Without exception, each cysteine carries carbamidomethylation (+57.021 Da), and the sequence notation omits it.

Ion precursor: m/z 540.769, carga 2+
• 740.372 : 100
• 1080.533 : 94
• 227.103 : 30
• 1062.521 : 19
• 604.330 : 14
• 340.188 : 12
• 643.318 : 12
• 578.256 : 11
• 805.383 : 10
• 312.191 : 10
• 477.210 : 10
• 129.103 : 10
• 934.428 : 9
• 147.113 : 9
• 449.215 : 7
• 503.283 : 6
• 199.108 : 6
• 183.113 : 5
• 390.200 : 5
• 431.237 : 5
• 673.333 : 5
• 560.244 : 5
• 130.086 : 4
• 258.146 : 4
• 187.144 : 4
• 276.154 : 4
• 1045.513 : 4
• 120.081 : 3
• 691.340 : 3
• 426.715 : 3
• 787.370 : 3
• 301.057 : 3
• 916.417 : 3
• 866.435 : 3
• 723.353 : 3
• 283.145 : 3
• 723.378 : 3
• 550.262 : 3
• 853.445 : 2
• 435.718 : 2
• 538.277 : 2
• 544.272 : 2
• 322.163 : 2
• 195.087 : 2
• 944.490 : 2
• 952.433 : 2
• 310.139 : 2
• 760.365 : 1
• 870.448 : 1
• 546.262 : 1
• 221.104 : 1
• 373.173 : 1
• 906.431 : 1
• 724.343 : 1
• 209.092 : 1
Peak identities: y1 (147.113), y2 (276.154), y3 (390.200), y4 (503.283), y5 (604.330), y7++ (435.718), b4 (477.210), b5 (578.256), b6 (691.340), b7 (805.383), b8 (934.428), y1-H2O (129.103), y1-NH3 (130.086), y2-H2O (258.146), y3-NH3 (373.173), y6-H2O (723.378), y7-H2O++ (426.715), b5-H2O (560.244), b6-H2O (673.333), b7-H2O (787.370), b8-H2O (916.417), a2 (183.113), a4 (449.215), a5 (550.262), a8 (906.431), parent (1080.533)
Suggested sequence: [Gln->pyro-Glu]-QVEHTLNEK (confidence 99%)
PTMs: cyclisation to pyroglutamate on the N-terminus
Theoretical neutral mass: 1079.5247 Da
Share of listed intensity explained: 49%
Protein: cAMP-dependent protein kinase (LOC118276269, A0A9R0EQG0)
Protein's organism: Spodoptera frugiperda
Observed mass: 1079.523 Da
Order taken from the database: Q1-V2, E3-H4

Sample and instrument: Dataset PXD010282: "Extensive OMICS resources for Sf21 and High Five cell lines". Organisms in this study: Spodoptera frugiperda and Trichoplusia ni. Digest: trypsin. Fragment m/z values are singly charged equivalents where a charge could be assigned, and as recorded otherwise.